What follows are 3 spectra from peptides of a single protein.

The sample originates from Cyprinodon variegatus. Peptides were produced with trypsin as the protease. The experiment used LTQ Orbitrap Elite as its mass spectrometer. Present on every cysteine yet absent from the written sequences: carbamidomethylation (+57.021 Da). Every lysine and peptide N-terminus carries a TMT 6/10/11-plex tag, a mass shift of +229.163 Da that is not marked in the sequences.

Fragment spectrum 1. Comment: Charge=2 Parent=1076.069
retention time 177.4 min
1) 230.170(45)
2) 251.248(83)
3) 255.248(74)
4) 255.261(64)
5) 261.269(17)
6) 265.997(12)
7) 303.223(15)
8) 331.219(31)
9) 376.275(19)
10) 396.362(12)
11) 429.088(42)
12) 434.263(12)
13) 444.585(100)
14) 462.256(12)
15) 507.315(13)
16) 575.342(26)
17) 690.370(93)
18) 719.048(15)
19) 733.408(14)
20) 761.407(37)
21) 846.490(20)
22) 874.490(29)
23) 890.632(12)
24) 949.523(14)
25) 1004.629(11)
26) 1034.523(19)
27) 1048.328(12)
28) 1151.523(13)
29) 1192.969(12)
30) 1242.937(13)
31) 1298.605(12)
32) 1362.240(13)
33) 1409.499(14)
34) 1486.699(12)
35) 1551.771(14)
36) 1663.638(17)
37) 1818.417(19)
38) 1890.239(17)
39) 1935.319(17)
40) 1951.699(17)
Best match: TMLDALCPAAEELMK
Chance of being right: 99%
Could also be: none in contention
Annotation: b4 (690.37); tag ion (230.17); b5 (761.41); b1 (331.22); b6 (874.49); b3 (575.34); a6 (846.49); y1 (376.28); b7 (1034.52); a1 (303.22); y6 (949.52); a5 (733.41); y2 (507.32); b2 (462.26); a2 (434.26)

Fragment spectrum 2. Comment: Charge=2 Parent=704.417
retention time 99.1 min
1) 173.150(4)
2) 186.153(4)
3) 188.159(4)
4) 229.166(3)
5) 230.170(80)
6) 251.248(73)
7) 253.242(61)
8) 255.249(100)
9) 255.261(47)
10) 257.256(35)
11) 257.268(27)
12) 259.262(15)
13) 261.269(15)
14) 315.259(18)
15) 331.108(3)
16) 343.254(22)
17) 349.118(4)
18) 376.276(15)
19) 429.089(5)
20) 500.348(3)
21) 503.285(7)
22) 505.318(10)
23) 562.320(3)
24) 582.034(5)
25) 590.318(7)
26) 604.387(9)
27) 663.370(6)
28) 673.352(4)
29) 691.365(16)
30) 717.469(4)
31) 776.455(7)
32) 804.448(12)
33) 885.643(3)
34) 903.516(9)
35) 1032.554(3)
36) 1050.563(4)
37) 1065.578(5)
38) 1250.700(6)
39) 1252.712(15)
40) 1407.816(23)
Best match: ICSTLVEK
Chance of being right: 99%
Could also be: none in contention
Annotation: tag ion (230.17); b1 (343.25); a1 (315.26); b4 (691.37); y1 (376.28); b5 (804.45); y2 (505.32); y3 (604.39); b6 (903.52); a5 (776.46); b3 (590.32); b2 (503.29); a4 (663.37); y7 (1065.58); y4 (717.47); b4-18 (673.35); int CST (349.12); b7 (1032.55); a3 (562.32); int CST-18 (331.11)

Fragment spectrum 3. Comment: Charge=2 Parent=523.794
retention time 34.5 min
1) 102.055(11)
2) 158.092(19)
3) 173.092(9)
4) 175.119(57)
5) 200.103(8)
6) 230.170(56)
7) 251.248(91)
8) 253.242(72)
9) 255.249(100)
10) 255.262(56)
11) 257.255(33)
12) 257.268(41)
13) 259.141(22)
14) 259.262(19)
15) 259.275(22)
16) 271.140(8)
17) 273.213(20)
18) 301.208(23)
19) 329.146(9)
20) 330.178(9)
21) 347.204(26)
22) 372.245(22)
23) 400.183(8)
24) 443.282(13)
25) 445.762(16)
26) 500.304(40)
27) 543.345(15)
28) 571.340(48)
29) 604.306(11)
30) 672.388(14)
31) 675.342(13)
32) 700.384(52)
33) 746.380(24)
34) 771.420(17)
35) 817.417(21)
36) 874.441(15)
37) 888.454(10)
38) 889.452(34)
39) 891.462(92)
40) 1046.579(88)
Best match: AAAGAEATR
Chance of being right: 99%
Could also be: none in contention
Annotation: precursor (1046.58); y1 (175.12); tag ion (230.17); b6 (700.38); b5 (571.34); b4 (500.30); y3 (347.20); y8 (746.38); b1 (301.21); b2 (372.25); y2-17 (259.14); a1 (273.21); y1-17 (158.09); b7 (771.42); a5 (543.35); a6 (672.39); y7 (675.34); b3 (443.28); y6 (604.31); Imm-E (102.06); y3-17 (330.18); int AGAE (329.15); int AAG (200.10); int AAGA (271.14)

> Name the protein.
Triokinase/FMN cyclase (A0A3Q2CTX9).

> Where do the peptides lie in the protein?
ICSTLVEK (311-318), TMLDALCPAAEELMK (405-419), AAAGAEATR (439-447).

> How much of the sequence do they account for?
The peptides cover 32 of the 489 residues, i.e. 7%.